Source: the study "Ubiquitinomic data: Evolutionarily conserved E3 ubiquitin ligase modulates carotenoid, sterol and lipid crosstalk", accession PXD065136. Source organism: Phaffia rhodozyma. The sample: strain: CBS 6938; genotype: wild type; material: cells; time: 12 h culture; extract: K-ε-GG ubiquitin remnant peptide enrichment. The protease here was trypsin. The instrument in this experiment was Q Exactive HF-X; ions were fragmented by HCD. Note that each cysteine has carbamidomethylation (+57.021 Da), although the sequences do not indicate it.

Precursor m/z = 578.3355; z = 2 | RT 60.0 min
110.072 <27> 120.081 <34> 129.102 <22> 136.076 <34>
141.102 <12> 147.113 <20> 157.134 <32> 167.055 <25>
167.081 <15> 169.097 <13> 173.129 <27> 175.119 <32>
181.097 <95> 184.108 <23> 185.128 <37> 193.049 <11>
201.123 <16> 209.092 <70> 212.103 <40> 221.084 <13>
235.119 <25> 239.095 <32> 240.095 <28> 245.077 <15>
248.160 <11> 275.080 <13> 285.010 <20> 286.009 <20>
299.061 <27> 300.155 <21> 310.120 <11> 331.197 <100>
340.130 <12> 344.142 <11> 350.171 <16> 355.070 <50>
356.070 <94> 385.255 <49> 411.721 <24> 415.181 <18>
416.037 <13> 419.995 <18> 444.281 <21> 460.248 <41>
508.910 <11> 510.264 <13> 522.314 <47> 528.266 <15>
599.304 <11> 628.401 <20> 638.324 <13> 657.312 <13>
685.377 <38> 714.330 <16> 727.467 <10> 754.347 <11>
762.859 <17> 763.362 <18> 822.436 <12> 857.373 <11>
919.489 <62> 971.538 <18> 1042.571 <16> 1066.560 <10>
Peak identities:
- 147.11: y1 +K
- 331.20: y3 +PS
- 444.28: y4 +I
- 628.40: y6 +AI
- 727.47: y7 +V
- 971.54: y9 +DE
- 1042.57: y10 +A
- 185.13: b2 +IA
- 300.16: b3 +D
- 528.27: b5 +EV
- 599.30: b6 +A
- 129.10: y1-18
- 157.13: a2
- 344.14: internal-DEV
- 415.18: internal-ADEV
Top candidate: IADEVAIIPSK 0.99
Chemical formula: C52H90N12O17 | Monoisotopic mass: 1154.6547 Da | Bond coverage: 9 of 10 | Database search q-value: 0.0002 | Order not fixed by the main ion series: P9-S10